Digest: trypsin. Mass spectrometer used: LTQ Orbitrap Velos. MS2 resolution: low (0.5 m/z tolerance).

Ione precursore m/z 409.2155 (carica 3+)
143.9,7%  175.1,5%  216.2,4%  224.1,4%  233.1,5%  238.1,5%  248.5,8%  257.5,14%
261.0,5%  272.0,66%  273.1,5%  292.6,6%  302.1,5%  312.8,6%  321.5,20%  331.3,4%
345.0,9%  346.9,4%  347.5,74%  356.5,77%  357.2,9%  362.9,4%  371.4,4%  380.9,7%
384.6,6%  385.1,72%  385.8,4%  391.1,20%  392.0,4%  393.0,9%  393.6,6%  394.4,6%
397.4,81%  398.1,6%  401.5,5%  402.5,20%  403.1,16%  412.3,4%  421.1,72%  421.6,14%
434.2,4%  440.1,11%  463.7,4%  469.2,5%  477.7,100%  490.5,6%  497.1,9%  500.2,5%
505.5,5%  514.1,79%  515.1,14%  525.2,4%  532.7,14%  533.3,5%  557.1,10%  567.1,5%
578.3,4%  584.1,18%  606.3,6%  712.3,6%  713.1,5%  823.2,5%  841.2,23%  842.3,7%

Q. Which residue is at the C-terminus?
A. Arginine [R].

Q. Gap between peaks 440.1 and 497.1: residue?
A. gap=57.0; residue=glycine (G); residue mass=57.0

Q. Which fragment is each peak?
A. 175.1 -> y(1)+, 257.5 -> y(4)++, 272.0 -> y(2)+, 292.6 -> b(6)++, 321.5 -> y(5)++, 347.5 -> b(7)-H2O++, 356.5 -> b(7)++, 385.1 -> y(3)+, 393.6 -> y(7)++, 403.1 -> prec-H2O+++, 421.1 -> b(8)++, 440.1 -> b(4)+, 477.7 -> b(9)++, 497.1 -> b(5)+, 514.1 -> y(4)+, 515.1 -> y(4)+ 13C, 584.1 -> b(6)+, 823.2 -> b(8)-H2O+, 841.2 -> b(8)+, 842.3 -> b(8)+ 13C

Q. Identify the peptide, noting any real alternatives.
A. PGERGSQEIPR
Probability correct: 99%